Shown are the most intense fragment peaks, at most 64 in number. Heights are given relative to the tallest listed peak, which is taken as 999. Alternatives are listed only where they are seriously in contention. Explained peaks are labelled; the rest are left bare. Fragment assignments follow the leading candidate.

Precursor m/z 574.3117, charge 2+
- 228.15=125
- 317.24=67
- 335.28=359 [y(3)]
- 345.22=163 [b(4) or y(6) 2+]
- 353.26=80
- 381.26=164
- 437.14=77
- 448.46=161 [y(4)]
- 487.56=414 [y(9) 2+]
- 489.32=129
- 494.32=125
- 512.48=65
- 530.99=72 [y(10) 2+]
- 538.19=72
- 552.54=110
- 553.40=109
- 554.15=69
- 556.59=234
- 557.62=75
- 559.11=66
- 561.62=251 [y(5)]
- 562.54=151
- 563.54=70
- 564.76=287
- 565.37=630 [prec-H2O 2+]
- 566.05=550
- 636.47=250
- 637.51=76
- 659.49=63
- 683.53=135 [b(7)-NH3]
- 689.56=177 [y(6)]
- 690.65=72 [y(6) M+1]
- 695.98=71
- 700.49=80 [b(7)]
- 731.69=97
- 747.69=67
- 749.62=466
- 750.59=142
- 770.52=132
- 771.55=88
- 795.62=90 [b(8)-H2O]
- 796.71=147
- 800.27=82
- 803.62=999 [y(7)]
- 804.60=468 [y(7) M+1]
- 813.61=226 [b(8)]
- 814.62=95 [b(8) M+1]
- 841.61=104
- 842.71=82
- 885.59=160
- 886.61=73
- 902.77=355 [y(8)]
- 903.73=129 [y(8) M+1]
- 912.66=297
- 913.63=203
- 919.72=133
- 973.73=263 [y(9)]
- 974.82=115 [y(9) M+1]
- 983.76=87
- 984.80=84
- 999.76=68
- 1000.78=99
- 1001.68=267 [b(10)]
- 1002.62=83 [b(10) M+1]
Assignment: SSAVNQLLGMK
Assignment confidence: 0.99
PTMs: none
Molecular formula: C48H86N14O16S
Theoretical neutral mass: 1146.6067 Da
Explained intensity: 50%
Cleavages seen: 9 of 10
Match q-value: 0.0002

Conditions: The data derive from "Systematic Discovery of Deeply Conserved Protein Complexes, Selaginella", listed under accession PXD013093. The biological source of the sample is Selaginella moellendorffii. Recorded for this sample: run type: fraction series; material: green tissue; extract: native protein extract, size exclusion chromatography; fraction: SEC fraction 04. Protein digestion was performed with trypsin. These spectra were measured on Orbitrap Fusion Lumos. Expect fragment mass errors of up to 0.5 m/z.